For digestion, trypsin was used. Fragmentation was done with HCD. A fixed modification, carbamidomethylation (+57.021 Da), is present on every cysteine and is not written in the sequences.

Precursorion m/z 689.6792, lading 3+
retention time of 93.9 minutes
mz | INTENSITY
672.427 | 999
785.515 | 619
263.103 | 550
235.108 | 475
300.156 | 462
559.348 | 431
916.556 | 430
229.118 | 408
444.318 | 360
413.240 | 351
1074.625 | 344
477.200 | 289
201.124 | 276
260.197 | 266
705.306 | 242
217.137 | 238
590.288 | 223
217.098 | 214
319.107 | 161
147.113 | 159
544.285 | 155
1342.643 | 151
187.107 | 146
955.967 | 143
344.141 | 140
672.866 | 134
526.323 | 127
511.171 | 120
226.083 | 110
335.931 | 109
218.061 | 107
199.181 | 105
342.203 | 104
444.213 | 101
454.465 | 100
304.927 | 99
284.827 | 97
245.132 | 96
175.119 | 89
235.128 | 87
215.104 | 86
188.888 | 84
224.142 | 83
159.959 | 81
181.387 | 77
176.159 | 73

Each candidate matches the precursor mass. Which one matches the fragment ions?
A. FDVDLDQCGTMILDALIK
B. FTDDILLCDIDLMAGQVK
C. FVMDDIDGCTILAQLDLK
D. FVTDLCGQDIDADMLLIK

Option: A; peptide: FDVDLDQCGTMILDALIK. The number of matched b and y ions is 12 for A, 1 for B, 2 for C and 2 for D.

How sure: 99%
Peak assignments: 147.11 = y1, 187.11 = internal DV-CO, 201.12 = internal DL-CO, 215.10 = internal DV, 217.14 = internal MI-CO, 218.06 = internal CG, 229.12 = internal DL, 235.11 = a2, 245.13 = internal MI, 260.20 = y2, 263.10 = b2, 300.16 = internal LDA, 319.11 = internal CGT, 342.20 = internal ILD, 413.24 = internal ILDA, 444.32 = y4, 477.20 = b4, 559.35 = y5, 590.29 = b5, 672.43 = y6, 705.31 = b6, 785.52 = y7, 916.56 = y8, 1074.63 = y10